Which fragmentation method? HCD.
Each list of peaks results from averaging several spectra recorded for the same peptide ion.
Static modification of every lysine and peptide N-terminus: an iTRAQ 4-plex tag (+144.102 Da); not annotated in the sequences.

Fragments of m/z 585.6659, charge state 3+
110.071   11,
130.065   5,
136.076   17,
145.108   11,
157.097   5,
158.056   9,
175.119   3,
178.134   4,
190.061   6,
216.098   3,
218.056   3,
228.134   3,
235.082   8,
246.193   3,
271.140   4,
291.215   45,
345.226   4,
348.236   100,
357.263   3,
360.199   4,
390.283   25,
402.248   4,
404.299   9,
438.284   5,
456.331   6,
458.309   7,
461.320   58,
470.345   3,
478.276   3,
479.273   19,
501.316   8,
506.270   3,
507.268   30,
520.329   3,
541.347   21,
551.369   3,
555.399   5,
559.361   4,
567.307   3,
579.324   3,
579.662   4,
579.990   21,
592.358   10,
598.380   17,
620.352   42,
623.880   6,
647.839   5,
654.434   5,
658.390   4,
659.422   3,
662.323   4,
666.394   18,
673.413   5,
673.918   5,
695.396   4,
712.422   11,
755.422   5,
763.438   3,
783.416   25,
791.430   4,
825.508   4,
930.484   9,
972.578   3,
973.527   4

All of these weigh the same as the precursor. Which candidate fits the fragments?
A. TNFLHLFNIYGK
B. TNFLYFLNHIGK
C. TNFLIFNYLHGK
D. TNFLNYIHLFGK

Pick B, TNFLYFLNHIGK. b and y ions that find a matching peak: 6 for A, 14 for B, 7 for C and 6 for D.

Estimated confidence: confident
Peak labels:
291.215	y1
348.236	y2
461.320	y3
598.380	y4
712.422	y5
825.508	y6
972.578	y7
755.422	y11++
360.199	b2
507.268	b3
620.352	b4
783.416	b5
930.484	b6
647.839	b9++
695.396	y5-NH3
478.276	y7-NH3++
479.273	a3
592.358	a4
579.662	precursor-H2O+++
579.990	precursor-NH3+++
228.134	int LN
110.071	imm(H)
136.076	imm(Y)
145.108	whole tag